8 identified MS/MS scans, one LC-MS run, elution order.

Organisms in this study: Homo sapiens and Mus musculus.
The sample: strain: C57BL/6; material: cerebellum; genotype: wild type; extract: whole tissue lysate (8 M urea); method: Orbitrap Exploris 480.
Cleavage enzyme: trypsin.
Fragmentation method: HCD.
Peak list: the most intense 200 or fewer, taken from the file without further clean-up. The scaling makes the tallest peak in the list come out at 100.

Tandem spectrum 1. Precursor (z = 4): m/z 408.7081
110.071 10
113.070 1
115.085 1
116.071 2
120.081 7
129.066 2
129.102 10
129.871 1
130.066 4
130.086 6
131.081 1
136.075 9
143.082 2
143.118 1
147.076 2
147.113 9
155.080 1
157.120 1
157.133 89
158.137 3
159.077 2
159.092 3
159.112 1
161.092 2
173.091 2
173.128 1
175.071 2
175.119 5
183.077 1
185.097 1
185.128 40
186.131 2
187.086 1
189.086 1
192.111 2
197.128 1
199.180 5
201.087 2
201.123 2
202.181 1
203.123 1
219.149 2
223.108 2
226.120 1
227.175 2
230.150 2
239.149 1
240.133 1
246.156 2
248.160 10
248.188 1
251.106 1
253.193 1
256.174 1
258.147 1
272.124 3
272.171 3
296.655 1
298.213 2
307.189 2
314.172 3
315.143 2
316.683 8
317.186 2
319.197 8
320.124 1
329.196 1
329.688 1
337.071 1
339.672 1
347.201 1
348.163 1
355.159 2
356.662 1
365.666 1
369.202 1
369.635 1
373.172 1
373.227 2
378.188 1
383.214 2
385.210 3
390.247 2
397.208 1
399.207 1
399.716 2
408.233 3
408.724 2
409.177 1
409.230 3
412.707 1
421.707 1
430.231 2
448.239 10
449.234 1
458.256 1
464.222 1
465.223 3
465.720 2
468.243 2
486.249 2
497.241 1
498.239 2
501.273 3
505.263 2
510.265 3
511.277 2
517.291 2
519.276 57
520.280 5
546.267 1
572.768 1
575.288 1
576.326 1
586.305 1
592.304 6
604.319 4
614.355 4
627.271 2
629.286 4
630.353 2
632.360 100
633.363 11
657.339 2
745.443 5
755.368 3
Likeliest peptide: VRFNSVSSYSDSRK
Confidence: strong
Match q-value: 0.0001
Peak identities:
m/z 147.113: y1
m/z 390.247: y3
m/z 592.304: y5
m/z 296.655: y5 2+
m/z 755.368: y6
m/z 378.188: y6 2+
m/z 421.707: y7 2+
m/z 465.223: y8 2+
m/z 256.174: b2
m/z 517.291: b4
m/z 604.319: b5
m/z 129.102: y1-H2O
m/z 130.086: y1-NH3
m/z 373.227: y3-NH3
m/z 575.288: y5-NH3
m/z 239.149: b2-NH3
m/z 120.081: b2-NH3 2+
m/z 586.305: b5-H2O
m/z 430.231: b8-H2O 2+
m/z 576.326: a5
m/z 136.075: imm Y
m/z 465.720: y8 2+ 13C

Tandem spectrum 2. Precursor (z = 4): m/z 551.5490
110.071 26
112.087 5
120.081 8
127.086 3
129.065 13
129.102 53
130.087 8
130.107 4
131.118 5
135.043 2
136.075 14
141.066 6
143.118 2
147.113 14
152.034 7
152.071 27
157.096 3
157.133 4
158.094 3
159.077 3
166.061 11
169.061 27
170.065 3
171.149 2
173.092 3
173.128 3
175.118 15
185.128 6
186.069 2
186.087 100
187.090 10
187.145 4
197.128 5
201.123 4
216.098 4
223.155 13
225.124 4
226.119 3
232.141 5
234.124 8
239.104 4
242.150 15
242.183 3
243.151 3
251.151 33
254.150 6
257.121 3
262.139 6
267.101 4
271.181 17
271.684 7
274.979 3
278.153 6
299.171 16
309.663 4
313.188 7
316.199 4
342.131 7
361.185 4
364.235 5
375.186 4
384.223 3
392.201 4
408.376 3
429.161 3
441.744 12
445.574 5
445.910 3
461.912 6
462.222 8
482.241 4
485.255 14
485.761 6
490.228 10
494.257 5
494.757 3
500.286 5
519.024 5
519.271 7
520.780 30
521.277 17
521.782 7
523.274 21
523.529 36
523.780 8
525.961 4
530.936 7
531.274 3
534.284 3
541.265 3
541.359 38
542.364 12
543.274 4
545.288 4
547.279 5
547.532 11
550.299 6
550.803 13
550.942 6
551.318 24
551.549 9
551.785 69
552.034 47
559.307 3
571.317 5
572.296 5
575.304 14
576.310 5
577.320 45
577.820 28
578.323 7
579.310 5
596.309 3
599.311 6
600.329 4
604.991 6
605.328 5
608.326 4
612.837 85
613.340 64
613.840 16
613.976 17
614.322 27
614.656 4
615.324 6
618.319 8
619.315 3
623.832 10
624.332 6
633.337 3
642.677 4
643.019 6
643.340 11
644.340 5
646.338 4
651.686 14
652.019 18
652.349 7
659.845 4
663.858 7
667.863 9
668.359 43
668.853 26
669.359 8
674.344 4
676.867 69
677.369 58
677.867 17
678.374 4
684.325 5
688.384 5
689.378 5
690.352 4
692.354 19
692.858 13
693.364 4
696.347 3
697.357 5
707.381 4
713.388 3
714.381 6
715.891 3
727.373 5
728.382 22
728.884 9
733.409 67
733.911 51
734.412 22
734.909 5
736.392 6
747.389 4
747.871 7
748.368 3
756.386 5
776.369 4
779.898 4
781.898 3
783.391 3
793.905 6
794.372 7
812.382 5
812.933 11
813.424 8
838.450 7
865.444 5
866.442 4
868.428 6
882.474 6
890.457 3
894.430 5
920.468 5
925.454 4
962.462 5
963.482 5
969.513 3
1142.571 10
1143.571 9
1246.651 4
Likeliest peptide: LHISQLQHENSILRGAQMK
Confidence: strong
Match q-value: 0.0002
Peak identities:
m/z 147.113: y1
m/z 278.153: y2
m/z 559.307: y10 2+
m/z 1246.651: y11
m/z 623.832: y11 2+
m/z 692.354: y12 2+
m/z 461.912: y12 3+
m/z 756.386: y13 2+
m/z 812.933: y14 2+
m/z 920.468: y16 2+
m/z 613.976: y16 3+
m/z 651.686: y17 3+
m/z 697.357: y18 3+
m/z 523.274: y18 4+
m/z 251.151: b2
m/z 364.235: b3
m/z 642.677: b17 3+
m/z 129.102: y1-H2O
m/z 130.087: y1-NH3
m/z 747.389: y13-H2O 2+
m/z 747.871: y13-NH3 2+
m/z 223.155: a2
m/z 551.549: p 4+
m/z 110.071: imm H
m/z 112.087: imm R-NH3
m/z 130.107: y1-H2O 13C
m/z 523.529: y18 4+ 13C
m/z 523.780: y18 4+ 13C2
m/z 624.332: y11 2+ 13C
m/z 652.019: y17 3+ 13C
m/z 652.349: y17 3+ 13C2
m/z 692.858: y12 2+ 13C
m/z 693.364: y12 2+ 13C2
m/z 748.368: y13-NH3 2+ 13C
Probably co-isolated: GQIQALASPEDPIRR, charge 3, m/z 550.97; its peaks: y1 175.118, b2 186.087, b3 299.171, y4 541.359, y7 882.474, y8 969.513

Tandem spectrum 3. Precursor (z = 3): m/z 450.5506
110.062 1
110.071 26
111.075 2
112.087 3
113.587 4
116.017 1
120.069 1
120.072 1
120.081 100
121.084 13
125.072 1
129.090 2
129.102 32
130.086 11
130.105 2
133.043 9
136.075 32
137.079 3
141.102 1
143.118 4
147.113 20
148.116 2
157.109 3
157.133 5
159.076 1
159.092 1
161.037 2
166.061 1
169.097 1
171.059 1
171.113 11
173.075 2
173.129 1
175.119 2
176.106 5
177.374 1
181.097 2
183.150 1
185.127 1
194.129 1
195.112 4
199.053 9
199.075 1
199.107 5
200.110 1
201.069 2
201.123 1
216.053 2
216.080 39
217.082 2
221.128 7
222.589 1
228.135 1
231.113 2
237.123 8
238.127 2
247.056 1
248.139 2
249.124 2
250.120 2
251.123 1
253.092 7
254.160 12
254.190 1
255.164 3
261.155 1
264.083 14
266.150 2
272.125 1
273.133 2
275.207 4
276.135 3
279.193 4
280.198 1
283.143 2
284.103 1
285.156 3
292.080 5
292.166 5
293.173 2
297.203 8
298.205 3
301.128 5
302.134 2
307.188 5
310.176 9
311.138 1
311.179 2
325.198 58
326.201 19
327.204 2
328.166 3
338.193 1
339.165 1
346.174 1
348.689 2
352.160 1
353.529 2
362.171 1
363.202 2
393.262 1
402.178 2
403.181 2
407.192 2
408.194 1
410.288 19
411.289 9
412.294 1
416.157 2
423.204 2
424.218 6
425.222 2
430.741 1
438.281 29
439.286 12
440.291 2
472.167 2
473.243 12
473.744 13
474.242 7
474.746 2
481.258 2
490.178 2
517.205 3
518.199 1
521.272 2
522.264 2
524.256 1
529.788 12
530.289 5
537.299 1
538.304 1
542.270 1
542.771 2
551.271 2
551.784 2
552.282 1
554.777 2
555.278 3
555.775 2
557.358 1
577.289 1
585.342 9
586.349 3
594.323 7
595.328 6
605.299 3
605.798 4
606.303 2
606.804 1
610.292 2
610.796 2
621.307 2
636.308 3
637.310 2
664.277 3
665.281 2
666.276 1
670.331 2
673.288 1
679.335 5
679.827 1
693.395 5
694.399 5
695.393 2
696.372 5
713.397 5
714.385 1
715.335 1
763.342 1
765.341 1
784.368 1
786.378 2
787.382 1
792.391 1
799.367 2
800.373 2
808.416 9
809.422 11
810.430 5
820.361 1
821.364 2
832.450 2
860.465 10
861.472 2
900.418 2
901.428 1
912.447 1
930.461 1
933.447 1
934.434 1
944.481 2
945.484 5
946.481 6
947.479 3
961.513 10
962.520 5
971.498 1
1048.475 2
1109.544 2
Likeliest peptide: C(cam)MPTFQFYKK
Confidence: very strong
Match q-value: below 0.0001
Peak identities:
m/z 147.113: y1
m/z 275.207: y2
m/z 585.342: y4
m/z 293.173: y4 2+
m/z 713.397: y5
m/z 860.465: y6
m/z 961.513: y7
m/z 481.258: y7 2+
m/z 529.788: y8 2+
m/z 353.529: y8 3+
m/z 292.080: b2
m/z 490.178: b4
m/z 129.102: y1-H2O
m/z 130.086: y1-NH3
m/z 696.372: y5-NH3
m/z 348.689: y5-NH3 2+
m/z 944.481: y7-NH3
m/z 521.272: y8-NH3 2+
m/z 472.167: b4-H2O
m/z 133.043: a1
m/z 264.083: a2
m/z 328.166: int(PTF-H2O)
m/z 346.174: int(PTF)
m/z 423.204: int(FQF)
m/z 784.368: int(PTFQFY)
m/z 120.081: imm F
m/z 136.075: imm Y
m/z 121.084: imm F 13C
m/z 130.105: y1-H2O 13C
m/z 137.079: imm Y 13C
m/z 148.116: y1 13C
m/z 530.289: y8 2+ 13C
m/z 586.349: y4 13C
m/z 861.472: y6 13C
m/z 962.520: y7 13C
Probably co-isolated: RPAIFTYHDVGLNYK, charge 4, m/z 449.24; its peaks: b2 254.160, y2 310.176, b3 325.198, y3 424.218, b4 438.281, y4 537.299, y5 594.323, y6 693.395, y7 808.416, y8 945.484

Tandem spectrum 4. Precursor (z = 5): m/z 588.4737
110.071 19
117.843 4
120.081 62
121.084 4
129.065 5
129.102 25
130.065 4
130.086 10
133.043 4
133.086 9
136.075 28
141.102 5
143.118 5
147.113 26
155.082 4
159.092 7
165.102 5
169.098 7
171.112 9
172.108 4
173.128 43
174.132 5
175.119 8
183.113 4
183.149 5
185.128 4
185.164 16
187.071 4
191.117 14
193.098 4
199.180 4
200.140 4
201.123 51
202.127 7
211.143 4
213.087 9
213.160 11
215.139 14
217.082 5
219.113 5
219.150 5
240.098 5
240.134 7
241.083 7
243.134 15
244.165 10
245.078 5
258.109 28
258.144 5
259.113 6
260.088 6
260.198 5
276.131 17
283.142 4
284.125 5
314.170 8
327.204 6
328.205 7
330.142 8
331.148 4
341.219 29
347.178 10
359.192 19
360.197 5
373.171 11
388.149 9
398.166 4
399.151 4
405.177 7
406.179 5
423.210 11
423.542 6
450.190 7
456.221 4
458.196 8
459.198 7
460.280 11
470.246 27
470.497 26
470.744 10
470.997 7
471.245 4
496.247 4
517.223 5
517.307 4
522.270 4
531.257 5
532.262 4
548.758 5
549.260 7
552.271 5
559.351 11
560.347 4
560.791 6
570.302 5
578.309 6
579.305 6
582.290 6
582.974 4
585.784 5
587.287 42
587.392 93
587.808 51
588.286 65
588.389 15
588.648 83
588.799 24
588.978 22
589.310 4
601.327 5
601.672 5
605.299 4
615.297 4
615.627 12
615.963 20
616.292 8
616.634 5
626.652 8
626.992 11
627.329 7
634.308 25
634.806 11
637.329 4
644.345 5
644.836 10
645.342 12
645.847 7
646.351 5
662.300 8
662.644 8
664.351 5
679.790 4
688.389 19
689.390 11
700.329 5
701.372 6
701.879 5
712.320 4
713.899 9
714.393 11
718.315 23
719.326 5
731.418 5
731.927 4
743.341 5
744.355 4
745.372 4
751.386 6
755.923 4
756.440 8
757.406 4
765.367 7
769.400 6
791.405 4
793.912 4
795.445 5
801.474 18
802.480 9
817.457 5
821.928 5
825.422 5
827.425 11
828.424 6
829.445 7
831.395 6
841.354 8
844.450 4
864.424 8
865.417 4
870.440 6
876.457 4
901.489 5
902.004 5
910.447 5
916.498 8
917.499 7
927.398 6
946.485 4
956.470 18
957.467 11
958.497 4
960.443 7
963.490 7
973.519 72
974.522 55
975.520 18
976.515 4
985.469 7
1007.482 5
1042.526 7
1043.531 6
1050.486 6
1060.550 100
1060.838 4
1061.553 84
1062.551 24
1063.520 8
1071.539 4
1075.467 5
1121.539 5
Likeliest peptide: LEAPDADELPRSDFDPGQDTYQHPPK
Confidence: very strong
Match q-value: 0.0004
Peak identities:
m/z 147.113: y1
m/z 244.165: y2
m/z 341.219: y3
m/z 171.112: y3 2+
m/z 769.400: y6
m/z 870.440: y7
m/z 985.469: y8
m/z 585.784: y10 2+
m/z 634.308: y11 2+
m/z 423.210: y11 3+
m/z 765.367: y13 2+
m/z 662.300: y17 3+
m/z 243.134: b2
m/z 314.170: b3
m/z 712.320: b7
m/z 841.354: b8
m/z 129.102: y1-H2O
m/z 130.086: y1-NH3
m/z 548.758: y9-NH3 2+
m/z 215.139: a2
m/z 283.142: int(PGQ)
m/z 284.125: int(APD)
m/z 398.166: int(DPGQ)
m/z 399.151: int(PDAD)
m/z 456.221: int(PRSD)
m/z 718.315: int(PRSDFD)
m/z 110.071: imm H
m/z 120.081: imm F
m/z 136.075: imm Y
m/z 121.084: imm F 13C
m/z 423.542: y11 3+ 13C
m/z 549.260: y9-NH3 2+ 13C
m/z 634.806: y11 2+ 13C
Probably co-isolated: ISGDLEVLAEK, charge 2, m/z 587.32; its peaks: b2 201.123, b3 258.144, b4 373.171, b6 615.297, y6 688.389, y7 801.474, y8 916.498, y9 973.519, y10 1060.550

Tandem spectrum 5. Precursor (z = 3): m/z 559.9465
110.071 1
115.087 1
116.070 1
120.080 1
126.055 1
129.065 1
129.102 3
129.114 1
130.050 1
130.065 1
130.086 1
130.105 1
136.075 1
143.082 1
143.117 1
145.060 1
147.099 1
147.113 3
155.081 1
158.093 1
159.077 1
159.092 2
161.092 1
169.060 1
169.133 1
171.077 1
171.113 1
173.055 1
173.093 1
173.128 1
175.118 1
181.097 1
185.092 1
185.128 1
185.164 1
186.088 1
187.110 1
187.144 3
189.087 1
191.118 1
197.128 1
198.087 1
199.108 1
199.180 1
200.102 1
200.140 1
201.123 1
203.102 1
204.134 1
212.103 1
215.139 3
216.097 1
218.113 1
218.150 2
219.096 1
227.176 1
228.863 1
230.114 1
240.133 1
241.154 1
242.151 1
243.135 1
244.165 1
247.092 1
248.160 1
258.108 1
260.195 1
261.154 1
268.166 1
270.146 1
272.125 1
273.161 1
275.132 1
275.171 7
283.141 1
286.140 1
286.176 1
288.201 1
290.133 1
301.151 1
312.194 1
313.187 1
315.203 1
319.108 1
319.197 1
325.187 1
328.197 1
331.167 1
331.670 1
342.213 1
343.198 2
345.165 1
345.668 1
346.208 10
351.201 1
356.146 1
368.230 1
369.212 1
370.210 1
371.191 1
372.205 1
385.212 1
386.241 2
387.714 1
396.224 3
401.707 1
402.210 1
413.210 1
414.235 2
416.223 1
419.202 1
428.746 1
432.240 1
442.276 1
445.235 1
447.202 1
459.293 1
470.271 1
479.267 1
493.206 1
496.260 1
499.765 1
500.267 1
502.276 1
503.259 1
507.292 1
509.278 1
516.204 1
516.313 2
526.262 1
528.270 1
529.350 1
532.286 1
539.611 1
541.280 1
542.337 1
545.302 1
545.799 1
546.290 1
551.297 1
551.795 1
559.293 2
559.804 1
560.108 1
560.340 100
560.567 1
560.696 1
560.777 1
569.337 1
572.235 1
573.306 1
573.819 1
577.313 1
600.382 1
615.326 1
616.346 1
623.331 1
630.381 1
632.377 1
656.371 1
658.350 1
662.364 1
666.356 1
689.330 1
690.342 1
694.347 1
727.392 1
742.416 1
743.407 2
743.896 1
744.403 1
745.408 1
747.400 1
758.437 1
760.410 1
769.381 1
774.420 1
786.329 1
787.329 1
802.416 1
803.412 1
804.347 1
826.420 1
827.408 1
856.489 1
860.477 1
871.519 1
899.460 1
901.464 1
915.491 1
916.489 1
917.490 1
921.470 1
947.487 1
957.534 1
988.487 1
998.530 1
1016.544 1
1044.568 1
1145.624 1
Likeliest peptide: QSMWTSTISSHLATK
Confidence: strong
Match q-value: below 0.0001
Peak identities:
m/z 147.113: y1
m/z 248.160: y2
m/z 319.197: y3
m/z 569.337: y5
m/z 656.371: y6
m/z 743.407: y7
m/z 372.205: y7 2+
m/z 856.489: y8
m/z 428.746: y8 2+
m/z 957.534: y9
m/z 479.267: y9 2+
m/z 1044.568: y10
m/z 1145.624: y11
m/z 573.306: y11 2+
m/z 666.356: y12 2+
m/z 216.097: b2
m/z 129.102: y1-H2O
m/z 130.086: y1-NH3
m/z 116.070: y2-NH3 2+
m/z 470.271: y9-H2O 2+
m/z 198.087: b2-H2O
m/z 110.071: imm H
m/z 159.092: imm W
m/z 744.403: y7 13C
m/z 745.408: y7 13C2

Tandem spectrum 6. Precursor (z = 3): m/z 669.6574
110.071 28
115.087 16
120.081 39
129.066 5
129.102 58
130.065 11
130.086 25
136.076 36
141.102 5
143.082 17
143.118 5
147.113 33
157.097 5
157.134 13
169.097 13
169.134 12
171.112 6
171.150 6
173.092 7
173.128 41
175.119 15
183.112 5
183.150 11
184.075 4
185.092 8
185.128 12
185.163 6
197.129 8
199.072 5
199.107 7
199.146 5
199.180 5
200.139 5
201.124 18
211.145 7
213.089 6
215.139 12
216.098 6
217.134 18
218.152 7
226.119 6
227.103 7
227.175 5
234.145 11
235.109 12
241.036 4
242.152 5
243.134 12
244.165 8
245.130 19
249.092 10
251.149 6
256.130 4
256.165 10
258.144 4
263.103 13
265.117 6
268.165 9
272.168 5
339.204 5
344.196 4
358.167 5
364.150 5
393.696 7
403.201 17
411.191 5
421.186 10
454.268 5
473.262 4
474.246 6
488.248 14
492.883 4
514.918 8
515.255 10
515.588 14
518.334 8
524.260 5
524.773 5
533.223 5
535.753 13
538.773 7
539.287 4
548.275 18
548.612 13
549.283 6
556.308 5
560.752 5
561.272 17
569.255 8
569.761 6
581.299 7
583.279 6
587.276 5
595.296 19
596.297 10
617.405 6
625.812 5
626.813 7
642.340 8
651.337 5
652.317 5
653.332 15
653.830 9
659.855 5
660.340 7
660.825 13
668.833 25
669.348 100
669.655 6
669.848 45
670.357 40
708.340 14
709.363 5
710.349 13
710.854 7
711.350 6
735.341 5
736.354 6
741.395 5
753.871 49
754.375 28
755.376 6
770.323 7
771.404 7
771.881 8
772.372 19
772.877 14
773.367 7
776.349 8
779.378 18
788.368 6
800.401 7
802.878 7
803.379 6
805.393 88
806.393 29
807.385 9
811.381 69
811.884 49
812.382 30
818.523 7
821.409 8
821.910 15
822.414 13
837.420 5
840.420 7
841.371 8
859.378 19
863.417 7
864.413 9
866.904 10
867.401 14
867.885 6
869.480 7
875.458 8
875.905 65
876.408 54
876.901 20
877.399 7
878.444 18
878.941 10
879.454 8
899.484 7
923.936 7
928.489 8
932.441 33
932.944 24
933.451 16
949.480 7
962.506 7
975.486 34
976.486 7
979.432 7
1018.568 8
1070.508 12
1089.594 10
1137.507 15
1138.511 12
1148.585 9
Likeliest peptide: QSTSEPASAPFVPFSGGGQR
Confidence: strong
Runners-up: AALEDSNGSSELQEIMRR at M+1 (very weak)
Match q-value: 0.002
Peak identities, taking the likeliest candidate:
m/z 175.119: y1
m/z 474.246: y5
m/z 561.272: y6
m/z 708.340: y7
m/z 805.393: y8
m/z 403.201: y8 2+
m/z 1148.585: y11
m/z 216.098: b2
m/z 533.223: b5
m/z 859.378: b9
m/z 788.368: y8-NH3
m/z 199.072: b2-NH3
m/z 841.371: b9-H2O
m/z 669.655: p 3+
m/z 120.081: imm F
m/z 806.393: y8 13C

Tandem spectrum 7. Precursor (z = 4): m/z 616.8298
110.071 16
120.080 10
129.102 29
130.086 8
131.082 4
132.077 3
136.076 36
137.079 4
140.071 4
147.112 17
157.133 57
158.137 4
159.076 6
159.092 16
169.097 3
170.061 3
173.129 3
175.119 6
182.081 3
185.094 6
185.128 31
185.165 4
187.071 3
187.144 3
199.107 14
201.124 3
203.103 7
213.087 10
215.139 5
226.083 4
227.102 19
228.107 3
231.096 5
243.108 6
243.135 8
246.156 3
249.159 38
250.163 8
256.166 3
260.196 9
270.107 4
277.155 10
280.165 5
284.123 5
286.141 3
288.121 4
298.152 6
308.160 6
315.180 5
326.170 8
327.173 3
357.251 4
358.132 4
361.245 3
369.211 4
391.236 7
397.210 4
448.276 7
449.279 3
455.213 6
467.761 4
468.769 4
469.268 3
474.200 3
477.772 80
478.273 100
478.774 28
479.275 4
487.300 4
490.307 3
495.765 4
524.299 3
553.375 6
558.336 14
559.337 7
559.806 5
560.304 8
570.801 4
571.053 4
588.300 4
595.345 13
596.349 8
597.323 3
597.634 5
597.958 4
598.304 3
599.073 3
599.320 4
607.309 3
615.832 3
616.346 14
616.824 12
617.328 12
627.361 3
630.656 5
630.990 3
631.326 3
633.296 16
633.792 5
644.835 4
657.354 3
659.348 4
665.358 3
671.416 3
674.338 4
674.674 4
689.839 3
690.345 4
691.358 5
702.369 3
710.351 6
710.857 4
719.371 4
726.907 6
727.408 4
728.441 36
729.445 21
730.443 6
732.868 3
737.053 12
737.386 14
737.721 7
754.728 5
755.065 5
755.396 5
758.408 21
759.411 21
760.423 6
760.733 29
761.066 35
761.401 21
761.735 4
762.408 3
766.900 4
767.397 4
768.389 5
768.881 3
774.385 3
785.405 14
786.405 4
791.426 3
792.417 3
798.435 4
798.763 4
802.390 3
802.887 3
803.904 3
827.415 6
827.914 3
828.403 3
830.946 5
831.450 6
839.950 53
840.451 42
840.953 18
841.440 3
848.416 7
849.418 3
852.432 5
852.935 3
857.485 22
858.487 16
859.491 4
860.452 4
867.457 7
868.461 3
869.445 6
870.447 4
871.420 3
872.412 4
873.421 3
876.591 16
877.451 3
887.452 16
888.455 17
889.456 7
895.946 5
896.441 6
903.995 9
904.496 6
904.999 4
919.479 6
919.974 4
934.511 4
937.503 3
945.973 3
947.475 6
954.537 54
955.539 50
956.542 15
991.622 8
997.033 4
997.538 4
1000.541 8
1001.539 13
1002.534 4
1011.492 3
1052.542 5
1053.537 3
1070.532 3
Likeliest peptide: ALASEWKPEIRLPSGSDHVMLK
Confidence: very strong
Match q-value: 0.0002
Peak identities:
m/z 147.112: y1
m/z 260.196: y2
m/z 391.236: y3
m/z 490.307: y4
m/z 627.361: y5
m/z 1070.532: y10
m/z 726.907: y13 2+
m/z 791.426: y14 2+
m/z 839.950: y15 2+
m/z 560.304: y15 3+
m/z 903.995: y16 2+
m/z 997.033: y17 2+
m/z 737.053: y19 3+
m/z 760.733: y20 3+
m/z 570.801: y20 4+
m/z 798.435: y21 3+
m/z 599.073: y21 4+
m/z 185.128: b2
m/z 256.166: b3
m/z 919.479: b17 2+
m/z 129.102: y1-H2O
m/z 130.086: y1-NH3
m/z 830.946: y15-H2O 2+
m/z 831.450: y15-NH3 2+
m/z 1052.542: y18-H2O 2+
m/z 157.133: a2
m/z 270.107: int(ASE-H2O)
m/z 288.121: int(ASE)
m/z 474.200: int(ASEW)
m/z 110.071: imm H
m/z 159.092: imm W
m/z 158.137: a2 13C
m/z 571.053: y20 4+ 13C
m/z 599.320: y21 4+ 13C
m/z 727.408: y13 2+ 13C
m/z 737.386: y19 3+ 13C
m/z 737.721: y19 3+ 13C2
m/z 761.066: y20 3+ 13C
m/z 761.401: y20 3+ 13C2
m/z 761.735: y20 3+ 13C3
m/z 798.763: y21 3+ 13C
m/z 840.451: y15 2+ 13C
m/z 840.953: y15 2+ 13C2
m/z 904.496: y16 2+ 13C
m/z 904.999: y16 2+ 13C2
m/z 919.974: b17 2+ 13C
m/z 997.538: y17 2+ 13C
Probably co-isolated: LYPEGLAQLAR, charge 2, m/z 615.84; its peaks: y1 175.119, y2 246.156, b2 277.155, y4 487.300, y5 558.336, y6 671.416, y7 728.441, y8 857.485, y9 954.537

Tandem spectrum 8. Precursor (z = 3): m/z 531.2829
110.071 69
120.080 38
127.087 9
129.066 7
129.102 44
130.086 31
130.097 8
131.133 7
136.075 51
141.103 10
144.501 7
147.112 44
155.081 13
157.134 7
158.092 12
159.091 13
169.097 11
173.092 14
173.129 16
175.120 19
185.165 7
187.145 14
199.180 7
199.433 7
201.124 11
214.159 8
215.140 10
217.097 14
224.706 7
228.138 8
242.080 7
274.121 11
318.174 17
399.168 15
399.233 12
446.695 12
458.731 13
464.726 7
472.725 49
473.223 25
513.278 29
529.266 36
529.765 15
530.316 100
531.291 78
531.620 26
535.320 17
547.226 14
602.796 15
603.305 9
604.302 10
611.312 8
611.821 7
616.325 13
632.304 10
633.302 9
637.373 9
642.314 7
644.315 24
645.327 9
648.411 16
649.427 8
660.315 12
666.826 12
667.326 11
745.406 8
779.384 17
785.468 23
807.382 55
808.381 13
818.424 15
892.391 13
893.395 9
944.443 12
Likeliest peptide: RLENMYHLFQLK
Confidence: very strong
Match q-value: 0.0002
Peak identities:
m/z 147.112: y1
m/z 535.320: y4
m/z 648.411: y5
m/z 785.468: y6
m/z 399.233: b3
m/z 513.278: b4
m/z 644.315: b5
m/z 807.382: b6
m/z 944.443: b7
m/z 472.725: b7 2+
m/z 529.266: b8 2+
m/z 602.796: b9 2+
m/z 666.826: b10 2+
m/z 129.102: y1-H2O
m/z 130.086: y1-NH3
m/z 127.087: b2-NH3 2+
m/z 616.325: a5
m/z 779.384: a6
m/z 110.071: imm H
m/z 120.080: imm F
m/z 136.075: imm Y
m/z 473.223: b7 2+ 13C
m/z 529.765: b8 2+ 13C
m/z 667.326: b10 2+ 13C
m/z 808.381: b6 13C